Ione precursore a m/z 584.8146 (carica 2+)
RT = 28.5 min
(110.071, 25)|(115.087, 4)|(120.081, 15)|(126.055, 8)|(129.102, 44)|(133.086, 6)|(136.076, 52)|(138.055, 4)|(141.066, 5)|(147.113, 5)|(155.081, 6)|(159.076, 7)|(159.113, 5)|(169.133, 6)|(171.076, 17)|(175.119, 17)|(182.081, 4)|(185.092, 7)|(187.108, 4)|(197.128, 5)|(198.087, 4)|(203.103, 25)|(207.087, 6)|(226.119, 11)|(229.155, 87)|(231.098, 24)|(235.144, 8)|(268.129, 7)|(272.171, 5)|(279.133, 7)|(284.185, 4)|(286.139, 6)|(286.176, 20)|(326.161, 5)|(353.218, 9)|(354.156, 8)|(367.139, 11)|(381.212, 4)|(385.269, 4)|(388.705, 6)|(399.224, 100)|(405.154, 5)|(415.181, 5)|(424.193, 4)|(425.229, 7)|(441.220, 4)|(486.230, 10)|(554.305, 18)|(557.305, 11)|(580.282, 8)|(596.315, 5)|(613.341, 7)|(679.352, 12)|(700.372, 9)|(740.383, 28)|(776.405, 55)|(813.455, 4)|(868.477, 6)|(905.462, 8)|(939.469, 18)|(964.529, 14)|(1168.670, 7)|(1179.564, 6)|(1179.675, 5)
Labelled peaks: 175.12 (y1 +R), 441.22 (y3 +HE), 554.31 (y4 +L), 740.38 (y5 +W), 868.48 (y6 +K), 187.11 (b2 +VS), 424.19 (y3-NH3), 159.11 (a2), 110.07 (imm(H))
Peptide call: VSNKWLHER, fairly high
Formula: C52H81N17O14
Mass error: -0.2 ppm
Intensity explained: 13%
Cleavages seen: 6 of 8
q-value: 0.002
Taxon: Homo sapiens
Neutral mass: 1167.615 Da
Order not fixed by the main ion series: V1-S2, H7-E8
Likely interfering peptide: TEYPVQRNY/2 at m/z 585.28, with 182.08 (y1), 231.10 (b2), 580.28 (y4), 679.35 (y5), 776.41 (y6), 939.47 (y7)

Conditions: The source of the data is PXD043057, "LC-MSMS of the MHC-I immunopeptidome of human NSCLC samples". Taxon: Homo sapiens. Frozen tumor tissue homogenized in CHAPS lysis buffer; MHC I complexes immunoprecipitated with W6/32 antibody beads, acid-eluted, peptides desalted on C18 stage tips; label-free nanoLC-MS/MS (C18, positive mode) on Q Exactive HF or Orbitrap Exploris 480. Conditions of this sample: material: lung tumor tissue; clinical group: non-small cell lung carcinoma; extract: MHC class I immunoprecipitation (W6/32), eluted peptides. Peptides analyzed as is, no protease digest.